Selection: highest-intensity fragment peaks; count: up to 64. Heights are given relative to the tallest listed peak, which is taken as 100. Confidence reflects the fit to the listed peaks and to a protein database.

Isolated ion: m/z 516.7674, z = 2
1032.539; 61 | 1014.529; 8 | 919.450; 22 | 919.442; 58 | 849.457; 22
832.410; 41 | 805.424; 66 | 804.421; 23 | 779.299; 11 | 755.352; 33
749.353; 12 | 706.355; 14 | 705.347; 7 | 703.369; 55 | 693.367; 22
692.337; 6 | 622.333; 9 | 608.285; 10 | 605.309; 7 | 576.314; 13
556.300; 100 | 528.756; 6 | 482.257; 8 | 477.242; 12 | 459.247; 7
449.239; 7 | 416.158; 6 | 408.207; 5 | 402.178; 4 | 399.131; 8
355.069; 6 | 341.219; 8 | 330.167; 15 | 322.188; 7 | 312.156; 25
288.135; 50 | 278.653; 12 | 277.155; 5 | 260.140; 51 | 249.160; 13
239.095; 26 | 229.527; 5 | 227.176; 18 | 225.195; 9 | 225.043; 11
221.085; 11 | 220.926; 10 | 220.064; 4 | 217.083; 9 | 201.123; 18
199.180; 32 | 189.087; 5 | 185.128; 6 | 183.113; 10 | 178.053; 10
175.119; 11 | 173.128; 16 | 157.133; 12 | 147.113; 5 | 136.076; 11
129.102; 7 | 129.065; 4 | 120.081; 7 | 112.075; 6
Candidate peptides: {"LSEFPHFR": "secure"}
Backbone bonds with an ion: 7 of 7
Protein's organism: Mus musculus
Stretches of unproven order: none
Identified fragments:
ion	m/z
y4	556.300
y7	919.442
y5	703.369
y6	832.410
b3-H2O	312.156
b2	201.123
a2	173.128
b3	330.167
y4++	278.653
y1	175.119
b2-H2O	183.113
Imm-F	120.081
y2	322.188
y3	459.247

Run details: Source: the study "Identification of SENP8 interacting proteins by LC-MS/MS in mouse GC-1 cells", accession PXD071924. Derived from Mus musculus. Recorded for this sample: strain: GC-1 spermatogonial cell line; material: cell lysate; genotype: Flag-SENP8 overexpression; extract: anti-Flag immunoprecipitation, in-gel digest. Protein digestion was performed with trypsin. Instrument for these spectra: Orbitrap Fusion Lumos. Note that fragments of known charge are reported as if singly charged.